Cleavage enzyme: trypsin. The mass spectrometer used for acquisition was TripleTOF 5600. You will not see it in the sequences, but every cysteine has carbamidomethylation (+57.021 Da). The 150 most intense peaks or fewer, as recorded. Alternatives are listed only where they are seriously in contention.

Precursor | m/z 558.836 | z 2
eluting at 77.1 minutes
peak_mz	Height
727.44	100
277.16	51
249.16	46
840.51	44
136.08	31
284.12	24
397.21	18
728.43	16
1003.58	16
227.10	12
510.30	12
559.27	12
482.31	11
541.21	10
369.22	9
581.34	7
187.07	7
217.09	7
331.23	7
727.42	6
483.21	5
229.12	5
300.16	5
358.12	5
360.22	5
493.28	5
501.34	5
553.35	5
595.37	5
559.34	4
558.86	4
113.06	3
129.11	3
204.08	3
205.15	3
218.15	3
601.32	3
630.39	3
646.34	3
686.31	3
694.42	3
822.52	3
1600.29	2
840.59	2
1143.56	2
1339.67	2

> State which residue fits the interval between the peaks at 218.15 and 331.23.
Gap: 113.08 | Match: leucine or isoleucine (L/I) | Residue mass: 113.08

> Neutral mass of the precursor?
1115.657 Da, calculated as (m/z − 1.00728) × 2.

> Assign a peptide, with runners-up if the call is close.
IYLPEGLLAK
Conf.: firm
Not ruled out: none close

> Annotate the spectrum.
218.15 = y2 | 227.10 = PE internal | 249.16 = a2 | 277.16 = b2 | 284.12 = PEG internal | 331.23 = y3 | 397.21 = LPEG internal | 493.28 = y9-H2O²⁺ | 501.34 = y5 | 630.39 = y6 | 727.44 = y7 | 822.52 = y8-H2O | 840.51 = y8 | 1003.58 = y9

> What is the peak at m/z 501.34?
m/z 501.34 is due to y5, that is, the last 5 residues (GLLAK), charge 1+.

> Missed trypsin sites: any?
Count: 0.

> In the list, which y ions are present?
y2, y3, y5, y6, y7, y8 and y9.

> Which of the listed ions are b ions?
b2.